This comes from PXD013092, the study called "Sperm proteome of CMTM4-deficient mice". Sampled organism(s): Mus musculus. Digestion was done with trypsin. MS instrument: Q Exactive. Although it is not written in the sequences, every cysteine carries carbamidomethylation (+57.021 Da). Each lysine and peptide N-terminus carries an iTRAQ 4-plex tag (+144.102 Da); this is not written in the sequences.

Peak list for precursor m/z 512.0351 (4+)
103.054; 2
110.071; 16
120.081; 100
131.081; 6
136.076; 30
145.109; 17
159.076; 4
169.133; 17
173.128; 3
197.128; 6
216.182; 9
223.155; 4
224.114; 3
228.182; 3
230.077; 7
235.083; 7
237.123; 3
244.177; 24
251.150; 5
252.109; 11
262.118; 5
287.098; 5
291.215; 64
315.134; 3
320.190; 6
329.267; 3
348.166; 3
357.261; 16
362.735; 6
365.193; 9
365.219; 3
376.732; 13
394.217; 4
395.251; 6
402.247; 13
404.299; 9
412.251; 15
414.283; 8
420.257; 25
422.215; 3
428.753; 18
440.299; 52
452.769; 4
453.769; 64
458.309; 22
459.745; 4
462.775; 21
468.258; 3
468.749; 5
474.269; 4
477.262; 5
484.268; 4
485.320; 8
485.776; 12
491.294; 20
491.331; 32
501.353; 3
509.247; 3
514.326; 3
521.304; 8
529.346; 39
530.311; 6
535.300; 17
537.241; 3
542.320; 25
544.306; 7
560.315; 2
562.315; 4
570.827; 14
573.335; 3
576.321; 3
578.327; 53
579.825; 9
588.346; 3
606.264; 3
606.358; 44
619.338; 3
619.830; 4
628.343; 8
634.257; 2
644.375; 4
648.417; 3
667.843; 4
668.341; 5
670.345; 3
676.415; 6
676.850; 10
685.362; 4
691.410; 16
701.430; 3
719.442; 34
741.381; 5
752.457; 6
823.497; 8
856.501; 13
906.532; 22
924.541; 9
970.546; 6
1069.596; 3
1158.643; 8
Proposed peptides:
1) VITAFNDGLNHLDSLK, confident, 99%
PTMs: only the fixed ones
Mass error: -4.1 ppm
Backbone bonds with an ion: 15 of 15
Precursor neutral mass: 2044.111 Da
Order taken from the database: none
Fragment annotation:
imm. H 110.071
imm. F 120.081
intact tag 145.109
a1 216.182
int(HL-CO) 223.155
int(NH-CO) 224.114
int(ND) 230.077
b1 244.177
int(HL) 251.150
int(NH) 252.109
int(FN) 262.118
int(NDG) 287.098
y1 291.215
a2 329.267
b2 357.261
int(LNH) 365.193
y2 404.299
int(GLNH) 422.215
y6(2+) 428.753
b3-H2O 440.299
b3 458.309
y7-NH3(2+) 477.262
y7(2+) 485.776
y3 491.331
a4 501.353
b4 529.346
y8(2+) 542.320
y9-NH3(2+) 562.315
y9(2+) 570.827
y4-H2O 588.346
y4 606.358
y10-H2O(2+) 619.338
y10-NH3(2+) 619.830
y10(2+) 628.343
a5 648.417
b5 676.415
y11-NH3(2+) 676.850
y11(2+) 685.362
y5-H2O 701.430
y5 719.442
y6 856.501
y7 970.546